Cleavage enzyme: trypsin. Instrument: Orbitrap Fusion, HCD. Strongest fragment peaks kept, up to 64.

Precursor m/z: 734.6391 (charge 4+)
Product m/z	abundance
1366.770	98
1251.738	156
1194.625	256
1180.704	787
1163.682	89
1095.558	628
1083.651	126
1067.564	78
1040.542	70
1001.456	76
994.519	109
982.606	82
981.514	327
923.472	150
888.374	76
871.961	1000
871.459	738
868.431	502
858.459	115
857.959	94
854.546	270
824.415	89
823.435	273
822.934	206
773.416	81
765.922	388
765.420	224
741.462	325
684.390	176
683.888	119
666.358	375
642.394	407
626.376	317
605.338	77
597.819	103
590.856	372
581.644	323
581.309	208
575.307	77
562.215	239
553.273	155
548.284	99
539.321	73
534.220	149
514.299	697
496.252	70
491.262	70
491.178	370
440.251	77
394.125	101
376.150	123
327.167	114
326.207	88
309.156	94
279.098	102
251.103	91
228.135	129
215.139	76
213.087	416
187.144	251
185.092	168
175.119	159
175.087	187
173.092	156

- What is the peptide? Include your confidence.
  1. TAVSHGLW[Oxidation]LNVPDYDAPTQLVKPLER (confidence 0.90)

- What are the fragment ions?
  - y1, 175.12
- y4, 514.30
- y5, 642.39
- y6, 741.46
- y7, 854.55
- y8, 982.61
- y9, 1083.65
- y10, 1180.70
- y10^2, 590.86
- y11, 1251.74
- y11^2, 626.38
- y12, 1366.77
- y12^2, 683.89
- y13^2, 765.42
- y14^2, 822.93
- y15^2, 871.46
- y15^3, 581.31
- b2, 173.09
- b5, 496.25
- b6, 553.27
- b7, 666.36
- b8, 868.43
- b9, 981.51
- b9^2, 491.26
- b10, 1095.56
- b10^2, 548.28
- b11, 1194.63
- b11^2, 597.82
- y10-NH3, 1163.68
- a10, 1067.56
- internal PD-CO, 185.09
- internal PD, 213.09
- internal LN, 228.14
- internal DY-CO, 251.10
- internal DY, 279.10
- internal PTQ-H2O, 309.16
- internal PTQ, 327.17
- internal PDY, 376.15
- internal DYD, 394.13
- internal PTQL, 440.25
- internal PDYD, 491.18
- internal PTQLV, 539.32
- internal PDYDA, 562.22
- y15^3 iso1, 581.64
- y12^2 iso1, 684.39
- y13^2 iso1, 765.92
- y14^2 iso1, 823.44
- y15^2 iso1, 871.96

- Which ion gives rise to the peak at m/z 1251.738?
  m/z 1251.738 is labelled y11, which refers to the last 11 residues (APTQLVKPLER), charge 1+.

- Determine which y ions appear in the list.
  y1, y4, y5, y6, y7, y8, y9, y10, y11, y12, y13, y14 and y15.

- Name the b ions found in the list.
  b2, b5, b6, b7, b8, b9, b10 and b11.

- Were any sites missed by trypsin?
  Missed sites: 0.